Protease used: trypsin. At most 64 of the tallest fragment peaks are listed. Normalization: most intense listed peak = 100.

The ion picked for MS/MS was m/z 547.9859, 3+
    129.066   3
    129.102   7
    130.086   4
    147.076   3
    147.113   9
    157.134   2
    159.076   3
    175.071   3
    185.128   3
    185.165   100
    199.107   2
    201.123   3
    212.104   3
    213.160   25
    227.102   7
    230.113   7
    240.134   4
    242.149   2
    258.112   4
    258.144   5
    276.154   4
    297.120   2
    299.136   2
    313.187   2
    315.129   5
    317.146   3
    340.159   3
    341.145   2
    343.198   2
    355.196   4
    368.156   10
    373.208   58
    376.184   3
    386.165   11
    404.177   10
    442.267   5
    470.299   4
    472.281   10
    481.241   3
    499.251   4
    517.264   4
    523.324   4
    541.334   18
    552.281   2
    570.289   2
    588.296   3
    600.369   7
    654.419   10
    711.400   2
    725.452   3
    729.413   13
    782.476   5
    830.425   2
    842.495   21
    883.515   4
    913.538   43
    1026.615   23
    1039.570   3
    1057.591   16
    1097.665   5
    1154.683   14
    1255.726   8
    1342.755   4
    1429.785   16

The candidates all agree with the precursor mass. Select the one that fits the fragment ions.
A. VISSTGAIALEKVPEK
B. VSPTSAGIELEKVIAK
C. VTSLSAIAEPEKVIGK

The answer is A. Matching b and y ions: 15 for A, 1 for B and 3 for C.

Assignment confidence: 0.99
Labelled peaks: 129.066 internal GA, 129.102 y1-18, 130.086 y1-17, 147.076 internal SS-28, 147.113 y1, 157.134 internal AI-28, 159.076 internal TG, 175.071 internal SS, 185.128 internal AI, 185.165 a2, 199.107 internal PE-28, 201.123 internal IS, 212.104 internal TGA-18, 213.160 b2, 227.102 internal PE, 230.113 internal TGA, 242.149 internal GAI, 258.144 y2-18, 276.154 y2, 313.187 internal GAIA, 317.146 internal STGA, 343.198 internal TGAI, 355.196 y3-18, 373.208 y3, 442.267 internal ALEK, 470.299 internal LEKV, 472.281 y4, 600.369 y5, 711.400 b8-18, 729.413 b8, 842.495 y7, 913.538 b10, 1026.615 y9, 1097.665 y10, 1154.683 y11, 1255.726 y12, 1342.755 y13, 1429.785 y14